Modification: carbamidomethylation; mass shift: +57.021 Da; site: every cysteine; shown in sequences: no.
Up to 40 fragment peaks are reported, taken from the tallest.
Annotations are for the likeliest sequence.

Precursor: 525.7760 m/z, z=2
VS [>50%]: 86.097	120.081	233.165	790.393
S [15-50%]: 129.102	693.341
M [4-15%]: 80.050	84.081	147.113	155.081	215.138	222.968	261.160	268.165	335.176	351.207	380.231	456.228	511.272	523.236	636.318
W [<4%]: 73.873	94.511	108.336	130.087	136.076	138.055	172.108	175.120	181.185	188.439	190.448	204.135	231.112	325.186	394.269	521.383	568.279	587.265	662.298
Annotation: imm(K-NH3) at 84.081; imm(L/I) at 86.097; imm(F) at 120.081; y1-H2O at 129.102; y1-NH3 at 130.087; y1 at 147.113; internal PG at 155.081; y2 at 204.135; a2 at 233.165; b2 at 261.160; internal LPG at 268.165; internal PGLG at 325.186; y3 at 335.176; internal PGLGM at 456.228; y5 at 523.236; internal PGLGMM at 587.265; y6 at 636.318; y7 at 693.341; y8 at 790.393
Best match: FLPGLGMMGK - confident
Mods: none; Calculated mass: 1049.5402 Da; Error: -2.6 ppm; Bonds covered: 7 of 9; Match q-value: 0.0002; Source protein: Tryptophan--tRNA ligase (trpS, A0A060HF15); Position in protein: 263-272; Protein's organism: Nitrososphaera viennensis; Neutral mass: 1049.537 Da; Order not fixed by the main ion series: F1-L2, G6-M7

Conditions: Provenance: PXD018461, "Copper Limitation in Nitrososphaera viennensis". The specimen is from Nitrososphaera viennensis EN76. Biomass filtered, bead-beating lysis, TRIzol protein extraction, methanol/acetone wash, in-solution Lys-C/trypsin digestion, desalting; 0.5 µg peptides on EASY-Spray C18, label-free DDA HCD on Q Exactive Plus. Conditions of this sample: strain: EN76; material: cells; treatment: copper limitation (TETA chelator); time: 13 days; extract: TRIzol protein extract. Digestion protease: trypsin. Acquisition instrument: Q Exactive Plus. Fragment m/z values are singly charged equivalents where a charge could be assigned, and as recorded otherwise.